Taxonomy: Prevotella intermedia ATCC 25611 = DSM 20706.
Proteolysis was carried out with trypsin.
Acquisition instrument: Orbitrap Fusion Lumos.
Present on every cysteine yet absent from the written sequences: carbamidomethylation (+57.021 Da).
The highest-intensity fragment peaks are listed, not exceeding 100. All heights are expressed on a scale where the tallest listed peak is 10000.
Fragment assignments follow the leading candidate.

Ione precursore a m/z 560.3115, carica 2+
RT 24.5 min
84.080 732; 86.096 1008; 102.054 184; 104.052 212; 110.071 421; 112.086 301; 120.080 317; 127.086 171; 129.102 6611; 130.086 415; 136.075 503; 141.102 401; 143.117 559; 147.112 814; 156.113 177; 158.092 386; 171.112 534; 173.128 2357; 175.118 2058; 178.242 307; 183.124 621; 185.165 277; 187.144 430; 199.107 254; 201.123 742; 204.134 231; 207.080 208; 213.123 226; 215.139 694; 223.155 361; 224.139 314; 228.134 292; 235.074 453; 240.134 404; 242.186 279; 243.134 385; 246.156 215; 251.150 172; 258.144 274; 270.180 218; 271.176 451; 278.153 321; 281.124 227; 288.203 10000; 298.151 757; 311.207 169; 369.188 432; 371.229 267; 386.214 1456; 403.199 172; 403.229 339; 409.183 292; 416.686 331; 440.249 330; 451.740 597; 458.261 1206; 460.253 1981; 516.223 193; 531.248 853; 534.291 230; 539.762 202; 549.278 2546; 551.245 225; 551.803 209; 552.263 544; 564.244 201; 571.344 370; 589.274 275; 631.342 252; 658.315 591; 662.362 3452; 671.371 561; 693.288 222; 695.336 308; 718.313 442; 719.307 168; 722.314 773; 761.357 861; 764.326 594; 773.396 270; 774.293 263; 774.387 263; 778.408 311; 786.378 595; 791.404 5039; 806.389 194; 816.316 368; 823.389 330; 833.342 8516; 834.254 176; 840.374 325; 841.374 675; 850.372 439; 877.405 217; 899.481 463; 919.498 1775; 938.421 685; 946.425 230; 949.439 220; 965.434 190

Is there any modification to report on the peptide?
No.

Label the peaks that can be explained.
175.118	y1 +R
386.214	y3 +PN
549.278	y4 +Y
662.362	y5 +I
791.404	y6 +E
919.498	y7 +K
460.253	y7^2
201.123	b2 +SL
458.261	b4 +KE
571.344	b5 +I
158.092	y1-NH3
369.188	y3-NH3
773.396	y6-H2O
451.740	y7-NH3^2
311.207	b3-H2O
440.249	b4-H2O
173.128	a2
551.803	prec-NH3^2
371.229	int LKE
534.291	int KEIY
84.080	Imm-K-NH3
86.096	Imm-L/I
102.054	Imm-E
112.086	Imm-R-NH3
136.075	Imm-Y

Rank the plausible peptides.
#1 SLKEIYPNR | 99%

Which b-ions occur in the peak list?
b2, b4 and b5.

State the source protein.
UDP-N-acetylmuramate--L-alanine ligase (murC, A0A2A6EFV3), residues 346 to 354 (not unique: other genes encoding it, 9).